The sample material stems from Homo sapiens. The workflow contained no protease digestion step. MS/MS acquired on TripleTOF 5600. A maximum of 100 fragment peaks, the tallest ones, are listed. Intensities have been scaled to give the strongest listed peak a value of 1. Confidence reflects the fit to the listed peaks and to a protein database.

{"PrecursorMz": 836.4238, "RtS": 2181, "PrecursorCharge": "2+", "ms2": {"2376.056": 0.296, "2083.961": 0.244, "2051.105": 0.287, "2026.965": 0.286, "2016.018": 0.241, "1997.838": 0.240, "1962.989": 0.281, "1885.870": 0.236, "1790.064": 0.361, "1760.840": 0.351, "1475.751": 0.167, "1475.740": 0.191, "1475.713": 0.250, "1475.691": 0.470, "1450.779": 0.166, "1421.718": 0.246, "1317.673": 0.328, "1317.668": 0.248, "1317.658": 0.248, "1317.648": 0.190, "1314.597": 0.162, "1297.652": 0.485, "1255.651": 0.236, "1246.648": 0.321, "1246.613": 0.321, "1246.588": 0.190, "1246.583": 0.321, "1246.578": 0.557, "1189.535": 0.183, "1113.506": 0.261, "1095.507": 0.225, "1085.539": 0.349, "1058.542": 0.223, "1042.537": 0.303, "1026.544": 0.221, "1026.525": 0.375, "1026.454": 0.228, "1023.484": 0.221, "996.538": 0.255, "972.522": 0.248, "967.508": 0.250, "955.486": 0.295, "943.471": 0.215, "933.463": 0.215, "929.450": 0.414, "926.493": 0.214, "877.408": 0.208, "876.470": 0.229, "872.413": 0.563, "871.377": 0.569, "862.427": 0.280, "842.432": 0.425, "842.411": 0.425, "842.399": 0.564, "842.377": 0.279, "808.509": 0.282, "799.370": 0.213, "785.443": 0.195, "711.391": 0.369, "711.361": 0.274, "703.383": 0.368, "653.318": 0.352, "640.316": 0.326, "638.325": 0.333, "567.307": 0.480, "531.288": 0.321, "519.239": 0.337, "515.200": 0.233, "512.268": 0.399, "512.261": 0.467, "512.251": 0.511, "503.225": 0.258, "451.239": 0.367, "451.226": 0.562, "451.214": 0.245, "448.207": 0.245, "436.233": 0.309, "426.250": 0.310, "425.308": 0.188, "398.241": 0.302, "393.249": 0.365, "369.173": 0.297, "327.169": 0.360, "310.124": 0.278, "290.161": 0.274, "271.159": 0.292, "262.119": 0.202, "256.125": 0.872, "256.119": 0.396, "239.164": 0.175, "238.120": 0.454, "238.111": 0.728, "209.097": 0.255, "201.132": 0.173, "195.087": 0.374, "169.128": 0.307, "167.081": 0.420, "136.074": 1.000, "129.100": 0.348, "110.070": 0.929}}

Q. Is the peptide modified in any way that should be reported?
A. No modifications to list.

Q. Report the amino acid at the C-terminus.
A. W, tryptophan.

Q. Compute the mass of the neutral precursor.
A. 1670.833 Da, obtained as 2 × (m/z − 1.00728).

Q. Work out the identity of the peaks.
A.
y4+ 512.261
y6+ +GA 640.316
y7+ +A 711.361
y8+ +M 842.399
y9+ +L 955.486
y10+ +A 1026.525
y12+ +GY 1246.613
y13+ +A 1317.648
y15+ +SA 1475.713
b14+ 1297.652
b10-H2O+ 943.471
H immonium 110.070
Y immonium 136.074

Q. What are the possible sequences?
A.
* VPSAAGYALMAGAHGLW, 0.99

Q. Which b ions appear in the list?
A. b14.

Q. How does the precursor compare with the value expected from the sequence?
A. Calculated m/z 836.4192 implies an error of +5.5 ppm.